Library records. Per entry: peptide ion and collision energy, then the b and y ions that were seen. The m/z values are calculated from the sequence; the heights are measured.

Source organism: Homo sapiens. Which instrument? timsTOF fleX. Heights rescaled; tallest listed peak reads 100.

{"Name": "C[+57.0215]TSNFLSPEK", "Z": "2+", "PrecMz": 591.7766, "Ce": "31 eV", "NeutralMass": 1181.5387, "peaks": [[1036.440,45,"b9"],[1022.515,14,"y9"],[921.468,100,"y8"],[907.398,14,"b8"],[834.436,48,"y7"]]}

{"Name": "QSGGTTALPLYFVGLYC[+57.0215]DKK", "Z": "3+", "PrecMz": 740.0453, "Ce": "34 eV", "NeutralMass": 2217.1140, "peaks": [[1129.571,48,"y9"],[1045.535,100,"y19^2"],[1002.019,95,"y18^2"],[982.503,69,"y8"],[973.508,86,"y17^2"],[944.997,65,"y16^2"],[894.474,79,"y15^2"],[883.434,44,"y7"],[826.413,58,"y6"]]}

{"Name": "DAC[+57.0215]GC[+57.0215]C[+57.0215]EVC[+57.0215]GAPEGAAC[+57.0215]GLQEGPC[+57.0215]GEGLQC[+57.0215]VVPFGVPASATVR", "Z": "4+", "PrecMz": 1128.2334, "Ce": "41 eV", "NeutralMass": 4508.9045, "peaks": [[1240.385,33,"b11"],[1200.674,63,"y12"],[1169.348,31,"b10"],[1129.556,100,"y22^2"],[1112.326,11,"b9"],[1101.605,11,"y11"],[952.296,42,"b8"],[857.484,41,"y9"],[853.227,13,"b7"]]}